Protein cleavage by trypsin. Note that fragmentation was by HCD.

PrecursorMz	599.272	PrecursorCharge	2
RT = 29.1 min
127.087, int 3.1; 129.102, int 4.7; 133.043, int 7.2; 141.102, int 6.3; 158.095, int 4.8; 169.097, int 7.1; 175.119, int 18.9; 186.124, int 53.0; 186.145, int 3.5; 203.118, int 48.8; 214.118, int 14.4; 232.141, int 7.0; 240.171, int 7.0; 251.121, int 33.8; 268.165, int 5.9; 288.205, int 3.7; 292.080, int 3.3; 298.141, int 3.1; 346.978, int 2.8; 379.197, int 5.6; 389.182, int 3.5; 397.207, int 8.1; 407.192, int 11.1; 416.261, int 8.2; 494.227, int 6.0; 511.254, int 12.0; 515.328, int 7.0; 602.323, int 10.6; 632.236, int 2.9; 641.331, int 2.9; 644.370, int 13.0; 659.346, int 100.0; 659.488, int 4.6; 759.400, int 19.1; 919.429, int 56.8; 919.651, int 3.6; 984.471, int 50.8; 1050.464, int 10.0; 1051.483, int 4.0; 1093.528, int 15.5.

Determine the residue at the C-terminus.
Arginine, written R.

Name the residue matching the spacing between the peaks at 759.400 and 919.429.
The gap amounts to 160.029; the matching residue is cysteine (C) with carbamidomethylation at residue mass 160.031.

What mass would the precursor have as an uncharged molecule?
1196.529 Da; that is (m/z − 1.00728) times 2.

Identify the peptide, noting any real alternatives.
FMC(+57.02)DENLIR
Confidence: confident
Close rivals: none in contention

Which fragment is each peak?
133.04,immonium C(cam)
158.10,y1-NH3
175.12,y1
251.12,a2
288.21,y2
515.33,y4
644.37,y5
759.40,y6
919.43,y7
1050.46,y8
1051.48,y8 isotope

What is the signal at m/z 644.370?
m/z 644.370 is labelled y5, which refers to the last 5 residues (ENLIR), charge 1+.

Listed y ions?
y1, y2, y4, y5, y6, y7 and y8.

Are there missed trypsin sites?
None.